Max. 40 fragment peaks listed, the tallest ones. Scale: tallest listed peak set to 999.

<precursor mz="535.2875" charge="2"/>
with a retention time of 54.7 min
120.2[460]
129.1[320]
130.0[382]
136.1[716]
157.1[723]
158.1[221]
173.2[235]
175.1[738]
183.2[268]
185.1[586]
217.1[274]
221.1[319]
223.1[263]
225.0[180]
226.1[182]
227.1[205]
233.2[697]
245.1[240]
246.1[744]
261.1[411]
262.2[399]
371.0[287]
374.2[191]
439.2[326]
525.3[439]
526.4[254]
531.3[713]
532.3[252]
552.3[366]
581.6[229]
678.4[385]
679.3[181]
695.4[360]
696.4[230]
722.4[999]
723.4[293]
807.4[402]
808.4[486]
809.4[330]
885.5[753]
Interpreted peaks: 175.1 is y1 | 439.2 is y3 | 552.3 is y4 | 722.4 is y6 | 885.5 is y7 | 185.1 is b2 | 157.1 is a2 or y1-H2O | 136.1 is imm. Y | 723.4 is y6 isotope
Suggested sequence: SPYGLLYTR [0.99]
Share of listed intensity explained: 34%; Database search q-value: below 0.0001; Order taken from the database: S1-P2, G4-L5, Y7-T8

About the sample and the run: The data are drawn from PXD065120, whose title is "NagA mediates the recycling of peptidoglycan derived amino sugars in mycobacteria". Source species: Mycolicibacterium smegmatis. The sample: material: whole cells; medium: Middlebrook 7H9; time: mid-exponential phase (OD600 0.8); genotype: nagA deletion mutant. The digesting enzyme was trypsin. The data come from Orbitrap Fusion. Low-resolution MS/MS; allow 0.5 m/z on fragment masses.